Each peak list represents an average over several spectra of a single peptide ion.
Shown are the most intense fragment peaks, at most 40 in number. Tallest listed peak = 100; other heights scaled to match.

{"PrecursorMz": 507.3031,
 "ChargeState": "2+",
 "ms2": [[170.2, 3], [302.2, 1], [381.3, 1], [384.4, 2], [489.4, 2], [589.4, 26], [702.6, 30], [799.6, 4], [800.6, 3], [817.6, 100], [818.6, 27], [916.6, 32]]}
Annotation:
m/z 384.4: y3-NH3
m/z 589.4: y5
m/z 702.6: y6
m/z 799.6: y7-H2O
m/z 817.6: y7
m/z 818.6: y7+i
m/z 916.6: y8
Peptide: PVDLTSLIR (confidence 99%)
Mods: none
Intensity explained: 95%
Bond coverage: 4 of 8
Order not fixed by the main ion series: T5-R9

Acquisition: Sample: Zea mays. Spectra were acquired by HCD fragmentation. Expect fragment mass errors of up to 0.5 m/z.